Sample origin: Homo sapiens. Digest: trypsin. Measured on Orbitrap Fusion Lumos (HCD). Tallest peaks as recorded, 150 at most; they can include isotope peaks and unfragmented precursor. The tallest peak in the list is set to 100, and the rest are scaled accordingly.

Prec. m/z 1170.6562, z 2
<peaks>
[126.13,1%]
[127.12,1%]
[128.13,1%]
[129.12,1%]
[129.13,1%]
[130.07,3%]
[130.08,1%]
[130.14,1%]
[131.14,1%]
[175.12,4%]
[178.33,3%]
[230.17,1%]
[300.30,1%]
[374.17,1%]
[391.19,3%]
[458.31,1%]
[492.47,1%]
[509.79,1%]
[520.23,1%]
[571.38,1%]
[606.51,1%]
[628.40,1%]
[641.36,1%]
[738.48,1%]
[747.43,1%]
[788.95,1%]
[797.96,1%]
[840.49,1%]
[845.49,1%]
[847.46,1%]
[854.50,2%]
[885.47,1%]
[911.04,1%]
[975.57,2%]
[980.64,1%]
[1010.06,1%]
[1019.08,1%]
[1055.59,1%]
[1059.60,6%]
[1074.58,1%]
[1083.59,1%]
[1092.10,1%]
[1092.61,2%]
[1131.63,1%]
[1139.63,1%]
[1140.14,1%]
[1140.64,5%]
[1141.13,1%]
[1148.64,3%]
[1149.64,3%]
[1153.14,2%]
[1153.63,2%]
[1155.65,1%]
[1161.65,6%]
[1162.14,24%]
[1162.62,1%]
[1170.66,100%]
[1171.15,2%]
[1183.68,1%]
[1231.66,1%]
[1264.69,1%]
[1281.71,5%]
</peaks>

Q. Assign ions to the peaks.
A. 175.12 = y1; 391.19 = y3; 520.23 = y4; 847.46 = y7; 1059.60 = y9; 1231.66 = y11; 885.47 = y16++; 571.38 = b3; 628.40 = b4; 1281.71 = b10; 641.36 = b10++; 747.43 = b12++; 797.96 = b13++; 854.50 = b14++; 911.04 = b15++; 975.57 = b16++; 1019.08 = b17++; 1083.59 = b18++; 374.17 = y3-NH3; 1055.59 = y17-NH3++; 1264.69 = b10-NH3; 788.95 = b13-H2O++; 845.49 = b14-H2O++; 1010.06 = b17-H2O++; 1074.58 = b18-H2O++; 1161.65 = parent-H2O++; 1162.14 = parent-NH3++; 1170.66 = parent++; 230.17 = intact tag; 126.13 = reporter; 127.12 = reporter; 128.13 = reporter; 129.13 = reporter; 130.14 = reporter; 131.14 = reporter; 1171.15 = parent++ isotope

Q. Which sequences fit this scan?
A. NVK(tmt)GPVREGDVLTLLESER
Certainty: 99%

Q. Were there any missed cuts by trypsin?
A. After K3 and R7; 2 in total.

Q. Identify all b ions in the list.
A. b3, b4, b10, b12, b13, b14, b15, b16, b17 and b18.